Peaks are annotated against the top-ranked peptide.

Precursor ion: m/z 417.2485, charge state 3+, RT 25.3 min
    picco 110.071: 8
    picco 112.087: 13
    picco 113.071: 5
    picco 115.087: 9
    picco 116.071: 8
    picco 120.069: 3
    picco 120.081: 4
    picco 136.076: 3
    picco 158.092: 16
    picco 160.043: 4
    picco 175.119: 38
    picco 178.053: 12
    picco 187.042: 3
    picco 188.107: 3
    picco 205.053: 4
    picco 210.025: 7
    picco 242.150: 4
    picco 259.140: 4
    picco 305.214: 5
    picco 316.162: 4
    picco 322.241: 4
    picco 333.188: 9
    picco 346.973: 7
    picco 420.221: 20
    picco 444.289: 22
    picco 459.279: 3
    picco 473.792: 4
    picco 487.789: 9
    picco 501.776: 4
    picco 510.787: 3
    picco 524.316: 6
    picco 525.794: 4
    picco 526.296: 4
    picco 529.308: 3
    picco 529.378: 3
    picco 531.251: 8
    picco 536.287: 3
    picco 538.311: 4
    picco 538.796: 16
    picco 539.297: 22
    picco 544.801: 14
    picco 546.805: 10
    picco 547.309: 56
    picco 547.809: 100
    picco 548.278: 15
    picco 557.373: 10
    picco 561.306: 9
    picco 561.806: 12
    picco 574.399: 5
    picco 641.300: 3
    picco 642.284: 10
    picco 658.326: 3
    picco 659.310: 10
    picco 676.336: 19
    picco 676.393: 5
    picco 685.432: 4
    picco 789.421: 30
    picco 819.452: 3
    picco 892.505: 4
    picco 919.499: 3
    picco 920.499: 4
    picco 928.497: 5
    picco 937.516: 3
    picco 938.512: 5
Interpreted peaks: {"175.119": "y(1)", "333.188": "y(3)", "420.221": "y(4)", "548.278": "y(5)", "676.336": "y(6)", "789.421": "y(7)", "574.399": "b(2)", "459.279": "b(5)^2+", "487.789": "b(6)^2+", "538.311": "b(7)^2+", "158.092": "y(1)-NH3", "259.140": "y(2)-NH3", "316.162": "y(3)-NH3", "531.251": "y(5)-NH3", "658.326": "y(6)-H2O", "659.310": "y(6)-NH3", "557.373": "b(2)-NH3", "685.432": "b(3)-NH3", "529.308": "b(7)-H2O^2+", "112.087": "R-NH3 immonium", "305.214": "tag ion"}
Ranking: {"[TMTpro]-RLQQSGTR": 0.99}
Error: +1.1 ppm
Backbone bonds with an ion: 7 of 7
Protein: UAP56-interacting factor (Fyttd1, Q91Z49)
Location: 56-63
Protein's organism: Mus musculus
Stretches of unproven order: none

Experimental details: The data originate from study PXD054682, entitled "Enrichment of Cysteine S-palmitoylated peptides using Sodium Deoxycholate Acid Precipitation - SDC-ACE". Organisms in this study: Acyrthosiphon pisum and Mus musculus. Sample details: material: tissue membrane protein fraction (pooled TMT mix of six tissues); tmt channels: kidney, heart, brain, liver, brown adipose tissue, white adipose tissue (2 replicates each), tissue mixture; extract: SDC-ACE enriched de-palmitoylated peptides; method: TMTpro labelling, high pH RP fractionation, Orbitrap Exploris 480, HCD; fraction: high pH fraction 04. The peptides result from digestion with trypsin. The fragments were produced by HCD.